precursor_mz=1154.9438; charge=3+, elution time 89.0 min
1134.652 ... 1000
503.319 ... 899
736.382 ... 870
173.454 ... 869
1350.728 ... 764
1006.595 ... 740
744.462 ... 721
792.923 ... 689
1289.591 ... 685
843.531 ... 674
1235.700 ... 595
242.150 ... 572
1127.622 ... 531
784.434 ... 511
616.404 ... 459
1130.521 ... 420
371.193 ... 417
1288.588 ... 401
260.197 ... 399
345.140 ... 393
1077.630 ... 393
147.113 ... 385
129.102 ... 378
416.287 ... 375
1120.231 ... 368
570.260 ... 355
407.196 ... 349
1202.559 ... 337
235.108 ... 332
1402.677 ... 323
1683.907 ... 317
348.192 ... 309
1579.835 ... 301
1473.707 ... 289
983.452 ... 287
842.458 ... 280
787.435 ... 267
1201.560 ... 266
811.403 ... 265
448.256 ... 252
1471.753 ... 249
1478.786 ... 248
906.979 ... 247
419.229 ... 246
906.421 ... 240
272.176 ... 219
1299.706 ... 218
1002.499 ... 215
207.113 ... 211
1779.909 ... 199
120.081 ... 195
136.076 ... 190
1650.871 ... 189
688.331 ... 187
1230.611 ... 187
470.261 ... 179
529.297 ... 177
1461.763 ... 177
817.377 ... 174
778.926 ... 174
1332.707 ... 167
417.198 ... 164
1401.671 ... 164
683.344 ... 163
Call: LQEVTGRPFVTAGDLVEATQDTGAYVQISGVLK, probability 0.99
Mods: none
Chemical formula: C153H248N40O51
Precursor error: +1.5 ppm
Explained intensity: 63%
Cleavages seen: 24 of 32
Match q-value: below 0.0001
Precursor neutral mass: 3461.810 Da
Residues the ladder does not order: L1-Q2, T5-R7, P8-V10, T11-A12, G13-D14, G30-V31
Annotated peaks: 120.08: F immonium; 129.10: y1-H2O; 136.08: Y immonium; 147.11: y1; 242.15: b2; 260.20: y2; 345.14: TQD internal; 371.19: b3; 416.29: y4; 470.26: b4; 503.32: y5; 616.40: y6; 736.38: b14²⁺; 744.46: y7; 784.43: b7; 792.92: b15²⁺; 842.46: b16²⁺; 843.53: y8; 906.98: b17²⁺; 1006.60: y9; 1077.63: y10; 1127.62: b10; 1134.65: y11; 1235.70: y12; 1299.71: b12; 1332.71: y13-H2O; 1350.73: y13; 1461.76: y14-NH3; 1471.75: b14; 1478.79: y14; 1579.84: y15; 1650.87: y16; 1683.91: b16; 1779.91: y17
Another precursor seems to contribute: SFLAAESEALSAFGDGALYMEK, 2+, precursor 1154.05. Ions: 235.11: b2; 348.19: b3; 407.20: y3; 419.23: b4; 570.26: y4; 683.34: y5; 811.40: y7; 906.42: b9; 983.45: y9; 1130.52: y10; 1201.56: y11; 1288.59: y12; 1401.67: y13

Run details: The study's record names Sulfurospirillum multivorans and Sulfurospirillum cavolei NBRC 109482. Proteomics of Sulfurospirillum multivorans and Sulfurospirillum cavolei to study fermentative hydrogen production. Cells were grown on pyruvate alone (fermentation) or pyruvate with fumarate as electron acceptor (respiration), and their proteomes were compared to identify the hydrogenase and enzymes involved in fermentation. Conditions of this sample: material: cells; extract: crude extract, short SDS gel cleanup. Digestion enzyme: trypsin. The peptide ions were fragmented by HCD; the mass spectrometer was Orbitrap Fusion.